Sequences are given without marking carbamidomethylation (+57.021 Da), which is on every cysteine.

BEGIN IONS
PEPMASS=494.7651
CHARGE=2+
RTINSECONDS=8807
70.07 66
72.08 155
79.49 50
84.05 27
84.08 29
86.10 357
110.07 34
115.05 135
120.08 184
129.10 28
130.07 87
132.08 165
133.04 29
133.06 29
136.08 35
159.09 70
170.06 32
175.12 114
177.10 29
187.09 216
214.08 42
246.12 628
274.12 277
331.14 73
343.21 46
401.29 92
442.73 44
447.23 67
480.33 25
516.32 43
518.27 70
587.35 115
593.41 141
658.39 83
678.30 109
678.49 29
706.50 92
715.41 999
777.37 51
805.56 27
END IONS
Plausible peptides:
1. SWGAADILR [very high]
PTMs: none
Molecular formula: C44H69N13O13
Calculated mass: 987.5138 Da
Explained intensity: 59%
Neutral mass: 987.516 Da
Order not shown by the fragments: S1-W2
Identified fragments: immonium L/I 86.10 | immonium W 159.09 | y1 175.12 | a2 246.12 | b2 274.12 | b3 331.14 | y3 401.29 | y8-NH3++ 442.73 | y4 516.32 | y5 587.35 | y6 658.39 | y7 715.41

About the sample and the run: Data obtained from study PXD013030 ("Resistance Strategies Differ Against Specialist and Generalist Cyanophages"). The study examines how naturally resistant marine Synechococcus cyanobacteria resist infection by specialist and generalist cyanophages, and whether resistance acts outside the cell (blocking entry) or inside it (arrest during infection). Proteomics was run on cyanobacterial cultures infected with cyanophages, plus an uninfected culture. Digested with trypsin. Setup: Q Exactive, HCD.